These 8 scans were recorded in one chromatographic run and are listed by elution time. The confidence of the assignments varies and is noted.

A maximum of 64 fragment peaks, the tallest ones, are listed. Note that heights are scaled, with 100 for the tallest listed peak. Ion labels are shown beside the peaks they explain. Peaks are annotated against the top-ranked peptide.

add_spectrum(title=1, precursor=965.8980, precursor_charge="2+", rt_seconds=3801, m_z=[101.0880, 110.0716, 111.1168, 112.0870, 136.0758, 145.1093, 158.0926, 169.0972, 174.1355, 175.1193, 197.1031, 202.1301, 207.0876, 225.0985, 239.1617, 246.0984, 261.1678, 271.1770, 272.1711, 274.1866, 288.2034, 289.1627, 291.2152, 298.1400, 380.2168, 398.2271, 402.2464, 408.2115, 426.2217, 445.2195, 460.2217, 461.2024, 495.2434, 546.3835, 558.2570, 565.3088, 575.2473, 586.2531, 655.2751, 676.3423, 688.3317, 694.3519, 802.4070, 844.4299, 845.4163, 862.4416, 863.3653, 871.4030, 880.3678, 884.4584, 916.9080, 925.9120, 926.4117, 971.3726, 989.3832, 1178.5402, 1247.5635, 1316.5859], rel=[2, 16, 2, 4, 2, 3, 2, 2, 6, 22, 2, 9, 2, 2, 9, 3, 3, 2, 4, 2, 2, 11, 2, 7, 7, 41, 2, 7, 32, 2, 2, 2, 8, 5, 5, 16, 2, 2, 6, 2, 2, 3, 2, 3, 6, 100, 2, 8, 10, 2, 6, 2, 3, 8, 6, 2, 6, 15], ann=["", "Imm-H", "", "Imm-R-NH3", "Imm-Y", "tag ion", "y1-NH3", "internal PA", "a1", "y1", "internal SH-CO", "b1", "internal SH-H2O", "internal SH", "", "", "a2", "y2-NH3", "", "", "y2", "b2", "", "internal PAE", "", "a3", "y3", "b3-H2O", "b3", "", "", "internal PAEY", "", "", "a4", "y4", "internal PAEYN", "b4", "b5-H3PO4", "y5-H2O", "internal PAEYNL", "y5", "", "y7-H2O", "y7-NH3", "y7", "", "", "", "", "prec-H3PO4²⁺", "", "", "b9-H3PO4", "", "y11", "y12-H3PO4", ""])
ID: [iTRAQ4plex]-GSHC[Carbamidomethyl]S[Phospho]GSGDPAEYNLR
How sure: 95%
Also possible: -

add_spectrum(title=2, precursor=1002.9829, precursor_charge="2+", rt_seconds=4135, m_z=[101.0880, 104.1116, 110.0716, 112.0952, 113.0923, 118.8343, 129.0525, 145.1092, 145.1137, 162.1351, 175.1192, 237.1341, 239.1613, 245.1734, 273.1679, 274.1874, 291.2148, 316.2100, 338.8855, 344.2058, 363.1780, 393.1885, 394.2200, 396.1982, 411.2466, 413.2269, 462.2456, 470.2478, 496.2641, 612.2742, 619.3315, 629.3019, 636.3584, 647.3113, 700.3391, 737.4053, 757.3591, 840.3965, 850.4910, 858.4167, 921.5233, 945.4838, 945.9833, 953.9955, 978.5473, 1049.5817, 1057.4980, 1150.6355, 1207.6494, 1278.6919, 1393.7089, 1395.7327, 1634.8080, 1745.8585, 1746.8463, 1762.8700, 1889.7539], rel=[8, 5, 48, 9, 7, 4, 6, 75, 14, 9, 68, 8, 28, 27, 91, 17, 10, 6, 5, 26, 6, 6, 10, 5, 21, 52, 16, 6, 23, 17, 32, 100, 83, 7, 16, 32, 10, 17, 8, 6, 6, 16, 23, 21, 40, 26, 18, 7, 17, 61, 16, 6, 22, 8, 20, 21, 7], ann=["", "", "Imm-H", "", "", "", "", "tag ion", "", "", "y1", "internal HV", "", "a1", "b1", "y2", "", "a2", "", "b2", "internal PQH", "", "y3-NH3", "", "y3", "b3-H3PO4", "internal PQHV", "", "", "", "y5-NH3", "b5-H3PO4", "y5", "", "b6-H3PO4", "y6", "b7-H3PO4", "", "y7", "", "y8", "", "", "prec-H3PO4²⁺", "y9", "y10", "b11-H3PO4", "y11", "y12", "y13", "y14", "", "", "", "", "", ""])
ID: [iTRAQ4plex]-QAS[Phospho]TDAGTAGALTPQHVR
How sure: 90%
Also possible: [iTRAQ4plex]-QAST[Phospho]DAGTAGALTPQHVR, probability 5%

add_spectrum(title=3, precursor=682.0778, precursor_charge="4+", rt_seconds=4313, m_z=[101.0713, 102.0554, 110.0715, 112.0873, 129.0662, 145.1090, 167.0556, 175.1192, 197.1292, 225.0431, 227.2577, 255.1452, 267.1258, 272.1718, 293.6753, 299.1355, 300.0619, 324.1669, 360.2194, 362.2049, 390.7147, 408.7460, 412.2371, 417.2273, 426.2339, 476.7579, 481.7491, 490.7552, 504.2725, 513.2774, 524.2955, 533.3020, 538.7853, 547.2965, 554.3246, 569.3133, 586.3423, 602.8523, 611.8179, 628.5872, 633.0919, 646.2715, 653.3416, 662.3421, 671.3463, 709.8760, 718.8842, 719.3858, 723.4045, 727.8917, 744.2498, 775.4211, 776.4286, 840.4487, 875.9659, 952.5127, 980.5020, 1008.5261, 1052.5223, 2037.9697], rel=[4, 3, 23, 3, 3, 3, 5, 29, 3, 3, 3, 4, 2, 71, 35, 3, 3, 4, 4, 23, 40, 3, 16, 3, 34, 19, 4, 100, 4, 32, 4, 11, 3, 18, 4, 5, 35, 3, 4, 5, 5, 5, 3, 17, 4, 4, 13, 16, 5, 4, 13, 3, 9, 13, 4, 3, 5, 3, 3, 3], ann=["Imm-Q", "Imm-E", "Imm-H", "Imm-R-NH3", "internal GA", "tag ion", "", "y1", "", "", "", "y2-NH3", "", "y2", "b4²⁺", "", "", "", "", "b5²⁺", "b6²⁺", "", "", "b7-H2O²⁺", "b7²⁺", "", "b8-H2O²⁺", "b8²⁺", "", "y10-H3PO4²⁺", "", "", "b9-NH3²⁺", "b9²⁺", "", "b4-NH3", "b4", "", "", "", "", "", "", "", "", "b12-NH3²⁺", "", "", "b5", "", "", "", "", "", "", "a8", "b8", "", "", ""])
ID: [iTRAQ4plex]-ARVDHGAEIITQS[Phospho]PSRSSVAS[Phospho]PR
How sure: 75%
Also possible: [iTRAQ4plex]-ARVDHGAEIIT[Phospho]QSPSRSSVAS[Phospho]PR, probability 5%

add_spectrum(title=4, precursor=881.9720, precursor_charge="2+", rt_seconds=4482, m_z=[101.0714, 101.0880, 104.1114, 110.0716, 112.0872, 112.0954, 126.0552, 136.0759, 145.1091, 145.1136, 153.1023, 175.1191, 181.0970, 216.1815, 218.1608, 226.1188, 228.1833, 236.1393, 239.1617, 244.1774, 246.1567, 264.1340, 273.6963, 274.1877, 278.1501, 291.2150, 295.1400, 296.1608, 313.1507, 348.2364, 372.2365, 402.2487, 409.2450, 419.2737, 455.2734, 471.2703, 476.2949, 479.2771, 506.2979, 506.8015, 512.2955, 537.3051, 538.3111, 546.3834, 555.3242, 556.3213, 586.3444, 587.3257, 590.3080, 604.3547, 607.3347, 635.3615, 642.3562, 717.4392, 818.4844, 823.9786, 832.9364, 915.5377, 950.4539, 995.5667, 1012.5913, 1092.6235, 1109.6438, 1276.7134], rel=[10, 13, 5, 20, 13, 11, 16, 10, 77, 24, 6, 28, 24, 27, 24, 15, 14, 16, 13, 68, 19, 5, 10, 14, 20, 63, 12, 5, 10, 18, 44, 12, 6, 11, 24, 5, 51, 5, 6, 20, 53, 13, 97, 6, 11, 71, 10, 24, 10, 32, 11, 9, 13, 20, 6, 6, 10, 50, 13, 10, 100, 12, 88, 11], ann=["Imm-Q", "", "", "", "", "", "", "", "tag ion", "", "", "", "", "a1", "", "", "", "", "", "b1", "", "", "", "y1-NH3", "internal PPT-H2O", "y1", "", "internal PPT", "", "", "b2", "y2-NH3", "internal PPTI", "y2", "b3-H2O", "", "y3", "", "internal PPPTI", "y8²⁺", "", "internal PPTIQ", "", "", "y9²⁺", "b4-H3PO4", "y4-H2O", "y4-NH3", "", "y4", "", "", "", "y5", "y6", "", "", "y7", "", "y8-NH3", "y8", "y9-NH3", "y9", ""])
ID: [iTRAQ4plex]-VQTT[Phospho]PPPTIQGQK[iTRAQ4plex]
How sure: 55%
Also possible: [iTRAQ4plex]-VQT[Phospho]TPPPTIQGQK[iTRAQ4plex], probability 45%

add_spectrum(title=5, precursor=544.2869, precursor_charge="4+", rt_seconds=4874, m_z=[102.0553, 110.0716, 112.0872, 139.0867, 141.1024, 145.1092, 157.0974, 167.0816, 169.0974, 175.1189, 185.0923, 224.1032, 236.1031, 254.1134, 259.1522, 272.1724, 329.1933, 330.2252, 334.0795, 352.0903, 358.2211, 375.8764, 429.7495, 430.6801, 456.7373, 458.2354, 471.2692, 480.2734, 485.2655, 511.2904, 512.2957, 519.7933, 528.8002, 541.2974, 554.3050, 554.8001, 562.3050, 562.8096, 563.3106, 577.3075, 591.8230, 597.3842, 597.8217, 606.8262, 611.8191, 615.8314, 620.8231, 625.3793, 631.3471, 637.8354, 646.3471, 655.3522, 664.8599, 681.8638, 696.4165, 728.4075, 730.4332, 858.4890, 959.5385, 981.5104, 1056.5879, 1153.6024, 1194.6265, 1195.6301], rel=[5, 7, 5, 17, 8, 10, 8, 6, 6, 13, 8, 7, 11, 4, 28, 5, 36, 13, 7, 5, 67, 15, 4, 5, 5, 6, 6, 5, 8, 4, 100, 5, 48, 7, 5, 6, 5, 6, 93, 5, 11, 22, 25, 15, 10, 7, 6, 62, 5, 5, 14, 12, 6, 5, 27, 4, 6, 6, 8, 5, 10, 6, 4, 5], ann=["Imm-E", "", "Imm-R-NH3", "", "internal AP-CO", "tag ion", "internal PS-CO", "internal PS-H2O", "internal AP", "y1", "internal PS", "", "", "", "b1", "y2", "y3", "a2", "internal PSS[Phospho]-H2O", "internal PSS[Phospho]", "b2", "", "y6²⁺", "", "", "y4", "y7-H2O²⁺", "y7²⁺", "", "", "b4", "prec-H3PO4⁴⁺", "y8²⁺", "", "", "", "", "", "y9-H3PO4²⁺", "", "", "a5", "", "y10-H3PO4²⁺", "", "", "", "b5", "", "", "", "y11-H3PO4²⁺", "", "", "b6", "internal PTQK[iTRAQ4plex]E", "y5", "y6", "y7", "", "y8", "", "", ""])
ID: [iTRAQ4plex]-NVPGLAAPSS[Phospho]PTQK[iTRAQ4plex]EGPR
How sure: 95%
Also possible: -

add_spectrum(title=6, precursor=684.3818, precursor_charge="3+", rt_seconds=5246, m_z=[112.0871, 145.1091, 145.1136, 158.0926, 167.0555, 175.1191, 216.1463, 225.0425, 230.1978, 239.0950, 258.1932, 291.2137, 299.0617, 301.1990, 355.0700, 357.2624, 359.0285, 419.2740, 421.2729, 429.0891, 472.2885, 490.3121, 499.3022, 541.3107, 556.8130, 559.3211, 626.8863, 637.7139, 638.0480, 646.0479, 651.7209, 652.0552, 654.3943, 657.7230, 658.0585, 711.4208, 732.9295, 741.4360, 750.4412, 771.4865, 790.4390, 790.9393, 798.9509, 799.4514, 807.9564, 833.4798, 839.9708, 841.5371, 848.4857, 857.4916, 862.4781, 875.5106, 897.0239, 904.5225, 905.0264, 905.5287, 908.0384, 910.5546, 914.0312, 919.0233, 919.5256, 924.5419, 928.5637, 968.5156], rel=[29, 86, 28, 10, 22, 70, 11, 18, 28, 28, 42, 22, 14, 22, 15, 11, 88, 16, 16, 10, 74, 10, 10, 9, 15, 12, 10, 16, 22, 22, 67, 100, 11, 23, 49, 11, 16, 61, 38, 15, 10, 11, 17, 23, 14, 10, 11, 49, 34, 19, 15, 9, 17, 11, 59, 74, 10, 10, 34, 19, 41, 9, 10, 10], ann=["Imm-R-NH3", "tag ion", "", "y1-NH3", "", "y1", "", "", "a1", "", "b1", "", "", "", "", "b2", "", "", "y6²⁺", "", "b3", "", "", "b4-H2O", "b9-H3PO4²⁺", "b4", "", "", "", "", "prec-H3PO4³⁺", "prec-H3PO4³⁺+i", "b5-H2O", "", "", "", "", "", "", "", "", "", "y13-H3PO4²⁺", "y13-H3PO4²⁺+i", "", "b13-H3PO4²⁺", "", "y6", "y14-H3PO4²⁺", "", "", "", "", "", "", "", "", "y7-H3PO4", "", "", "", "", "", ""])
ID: [iTRAQ4plex]-LVDSLSQRS[Phospho]PK[iTRAQ4plex]PSLR
How sure: 95%
Also possible: -

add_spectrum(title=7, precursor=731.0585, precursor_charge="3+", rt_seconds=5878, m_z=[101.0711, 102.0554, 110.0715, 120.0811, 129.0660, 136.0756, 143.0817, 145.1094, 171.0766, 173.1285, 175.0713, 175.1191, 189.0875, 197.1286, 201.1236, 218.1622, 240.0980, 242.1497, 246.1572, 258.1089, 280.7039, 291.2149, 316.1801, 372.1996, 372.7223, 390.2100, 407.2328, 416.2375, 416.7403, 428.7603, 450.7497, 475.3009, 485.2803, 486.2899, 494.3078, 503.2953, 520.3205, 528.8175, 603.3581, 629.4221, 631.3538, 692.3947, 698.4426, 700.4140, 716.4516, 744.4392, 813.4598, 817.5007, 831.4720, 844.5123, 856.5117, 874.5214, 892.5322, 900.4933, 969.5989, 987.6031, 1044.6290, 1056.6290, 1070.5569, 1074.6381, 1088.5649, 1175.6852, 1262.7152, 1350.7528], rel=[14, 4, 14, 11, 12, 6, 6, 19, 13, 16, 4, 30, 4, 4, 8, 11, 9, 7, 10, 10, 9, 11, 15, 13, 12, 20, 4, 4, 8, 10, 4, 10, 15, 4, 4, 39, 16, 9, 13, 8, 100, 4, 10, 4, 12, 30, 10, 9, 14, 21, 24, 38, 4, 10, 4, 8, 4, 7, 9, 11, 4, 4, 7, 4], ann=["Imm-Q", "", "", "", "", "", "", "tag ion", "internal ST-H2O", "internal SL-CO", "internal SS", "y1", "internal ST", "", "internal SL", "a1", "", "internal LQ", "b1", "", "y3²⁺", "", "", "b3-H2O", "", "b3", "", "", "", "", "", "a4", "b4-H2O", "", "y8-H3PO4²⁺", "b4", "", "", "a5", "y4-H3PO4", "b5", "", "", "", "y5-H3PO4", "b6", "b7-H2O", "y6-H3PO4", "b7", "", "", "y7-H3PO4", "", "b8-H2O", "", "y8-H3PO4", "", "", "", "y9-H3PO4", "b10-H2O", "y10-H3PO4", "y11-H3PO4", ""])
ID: [iTRAQ4plex]-TGSLQLSSTSIGTSS[Phospho]LK[iTRAQ4plex]R
How sure: 90%
Also possible: [iTRAQ4plex]-TGSLQLSSTSIGTS[Phospho]SLK[iTRAQ4plex]R, probability 10%

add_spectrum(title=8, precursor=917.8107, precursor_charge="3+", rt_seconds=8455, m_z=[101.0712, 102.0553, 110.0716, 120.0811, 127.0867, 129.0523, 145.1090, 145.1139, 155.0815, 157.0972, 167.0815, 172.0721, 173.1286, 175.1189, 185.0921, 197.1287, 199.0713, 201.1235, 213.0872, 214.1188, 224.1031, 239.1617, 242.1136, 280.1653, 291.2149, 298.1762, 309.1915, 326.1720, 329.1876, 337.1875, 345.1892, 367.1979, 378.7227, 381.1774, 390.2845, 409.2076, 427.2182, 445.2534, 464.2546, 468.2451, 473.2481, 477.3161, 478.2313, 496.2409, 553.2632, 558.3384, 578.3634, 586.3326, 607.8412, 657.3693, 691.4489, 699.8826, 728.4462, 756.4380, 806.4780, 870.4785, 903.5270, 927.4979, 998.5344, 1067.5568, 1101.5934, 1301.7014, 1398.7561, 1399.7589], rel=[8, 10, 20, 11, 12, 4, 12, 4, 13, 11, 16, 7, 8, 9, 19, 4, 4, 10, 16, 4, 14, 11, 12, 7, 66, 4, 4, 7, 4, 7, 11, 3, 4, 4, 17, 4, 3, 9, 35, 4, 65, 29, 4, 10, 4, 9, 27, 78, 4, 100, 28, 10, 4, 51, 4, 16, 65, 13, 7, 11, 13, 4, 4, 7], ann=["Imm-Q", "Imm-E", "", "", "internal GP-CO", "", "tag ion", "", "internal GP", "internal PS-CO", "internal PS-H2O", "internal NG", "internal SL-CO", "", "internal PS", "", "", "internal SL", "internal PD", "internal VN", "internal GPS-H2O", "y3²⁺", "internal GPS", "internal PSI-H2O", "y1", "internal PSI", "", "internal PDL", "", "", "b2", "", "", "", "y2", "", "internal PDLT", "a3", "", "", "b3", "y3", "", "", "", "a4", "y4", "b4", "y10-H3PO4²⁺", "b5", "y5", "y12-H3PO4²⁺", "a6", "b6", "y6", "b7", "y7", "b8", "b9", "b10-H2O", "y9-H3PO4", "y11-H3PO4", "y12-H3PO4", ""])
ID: [iTRAQ4plex]-AEQLAVNGASLGPSIS[Phospho]EPDLTSVK[iTRAQ4plex]
How sure: 95%
Also possible: -

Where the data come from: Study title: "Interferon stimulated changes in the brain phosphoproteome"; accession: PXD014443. Taxonomy: Mus musculus. The sample: material: primary astrocytes; extract: singly phosphorylated peptides; fraction: 2. Protease: trypsin. The mass spectrometer used for acquisition was Q Exactive.